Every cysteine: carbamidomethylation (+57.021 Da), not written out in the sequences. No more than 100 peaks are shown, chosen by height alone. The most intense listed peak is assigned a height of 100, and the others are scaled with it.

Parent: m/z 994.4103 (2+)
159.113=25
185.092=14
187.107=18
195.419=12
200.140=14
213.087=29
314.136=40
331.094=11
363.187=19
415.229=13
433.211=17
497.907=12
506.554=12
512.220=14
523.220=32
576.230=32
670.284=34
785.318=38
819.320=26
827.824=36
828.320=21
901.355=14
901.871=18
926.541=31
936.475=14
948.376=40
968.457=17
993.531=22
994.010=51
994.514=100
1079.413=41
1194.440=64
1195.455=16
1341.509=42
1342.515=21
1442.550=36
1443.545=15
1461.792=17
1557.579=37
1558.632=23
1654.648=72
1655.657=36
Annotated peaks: [(159.113, "a2"), (185.092, "int(PD-CO)"), (187.107, "b2"), (213.087, "int(PD)"), (314.136, "int(PDT)"), (363.187, "y3"), (523.220, "y4"), (576.230, "int(PDTFD)"), (670.284, "y5"), (785.318, "y6"), (827.824, "y13^2+"), (828.320, "y13^2+ M+1"), (901.355, "y14^2+"), (948.376, "y7"), (1079.413, "y8"), (1194.440, "y9"), (1341.509, "y10"), (1342.515, "y10 M+1"), (1442.550, "y11"), (1443.545, "y11 M+1"), (1557.579, "y12"), (1654.648, "y13"), (1655.657, "y13 M+1")]
ID: VSFPDTFDMYDFCSEK (firm)
Mods: only the fixed ones; Formula: C89H122N18O30S2; Calculated mass: 1986.8016 Da; Intensity explained: 63%; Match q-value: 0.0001; Observed mass: 1986.806 Da

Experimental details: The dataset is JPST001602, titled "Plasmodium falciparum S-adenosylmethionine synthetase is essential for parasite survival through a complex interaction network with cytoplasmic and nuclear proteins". Sample conditions: organism: Plasmodium falciparum; strain: NF54; extract: streptavidin pull-down of biotinylated proteins; method: nanoLC-MS/MS Orbitrap Exploris 480 DDA positive mode. The enzyme used for digestion was trypsin. The fragmentation method was HCD.